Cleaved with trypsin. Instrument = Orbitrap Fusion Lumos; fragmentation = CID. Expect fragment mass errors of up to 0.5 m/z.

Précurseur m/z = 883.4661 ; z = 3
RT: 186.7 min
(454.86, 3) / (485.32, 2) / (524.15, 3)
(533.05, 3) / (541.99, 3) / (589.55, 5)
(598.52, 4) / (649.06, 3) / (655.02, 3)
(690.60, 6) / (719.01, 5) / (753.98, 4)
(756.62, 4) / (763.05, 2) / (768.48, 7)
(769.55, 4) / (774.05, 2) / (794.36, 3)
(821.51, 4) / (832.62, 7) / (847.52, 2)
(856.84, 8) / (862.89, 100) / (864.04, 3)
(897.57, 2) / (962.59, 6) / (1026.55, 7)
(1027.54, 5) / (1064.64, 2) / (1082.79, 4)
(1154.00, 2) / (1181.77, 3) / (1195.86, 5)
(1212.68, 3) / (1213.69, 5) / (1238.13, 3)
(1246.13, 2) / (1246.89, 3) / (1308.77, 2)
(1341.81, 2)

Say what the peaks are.
768.48	y6
897.57	y7 +E
1026.55	y8 +E
1212.68	y10 +SV
821.51	b5
1082.79	b8 +SSS
1308.77	b10 +LL
655.02	b10++
862.89	y15-NH3++
1064.64	b8-H2O
769.55	y6 13C
1027.54	y8 13C

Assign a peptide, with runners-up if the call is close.
[TMT6plex]-VDYTLSSSLLQSVEEPM[Oxidation]VHLR 99%

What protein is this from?
COMM domain-containing protein 4 (COMMD4, Q9H0A8), residues 138 to 158.

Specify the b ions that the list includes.
b5, b8 and b10.

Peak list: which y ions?
y6, y7, y8 and y10.

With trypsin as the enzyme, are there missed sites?
It has none.